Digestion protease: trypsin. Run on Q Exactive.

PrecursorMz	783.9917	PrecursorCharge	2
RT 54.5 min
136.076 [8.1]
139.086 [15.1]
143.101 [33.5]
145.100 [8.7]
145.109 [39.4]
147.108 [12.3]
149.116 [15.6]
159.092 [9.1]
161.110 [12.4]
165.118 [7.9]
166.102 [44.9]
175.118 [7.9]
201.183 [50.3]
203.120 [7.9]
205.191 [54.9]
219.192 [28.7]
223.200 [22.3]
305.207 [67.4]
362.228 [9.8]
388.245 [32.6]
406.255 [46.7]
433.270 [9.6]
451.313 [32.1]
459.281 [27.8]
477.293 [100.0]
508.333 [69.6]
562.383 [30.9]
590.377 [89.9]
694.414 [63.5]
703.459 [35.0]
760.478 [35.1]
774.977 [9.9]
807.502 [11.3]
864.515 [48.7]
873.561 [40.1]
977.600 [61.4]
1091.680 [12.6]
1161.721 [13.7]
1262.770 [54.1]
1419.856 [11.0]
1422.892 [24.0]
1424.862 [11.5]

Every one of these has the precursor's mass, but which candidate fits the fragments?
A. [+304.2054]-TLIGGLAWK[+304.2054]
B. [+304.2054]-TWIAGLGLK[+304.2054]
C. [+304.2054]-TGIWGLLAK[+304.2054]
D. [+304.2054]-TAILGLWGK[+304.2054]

Candidate D. Matched b and y fragment ions: 3 for A, 3 for B, 3 for C and 13 for D.

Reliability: confident
Labelled peaks: 159.092 [imm W], 305.207 [intact tag], 406.255 [b1], 451.313 [y1], 459.281 [b2-H2O], 477.293 [b2], 508.333 [y2], 562.383 [a3], 590.377 [b3], 694.414 [y3], 703.459 [b4], 760.478 [b5], 774.977 [parent-H2O++], 807.502 [y4], 864.515 [y5], 873.561 [b6], 977.600 [y6], 1161.721 [y8]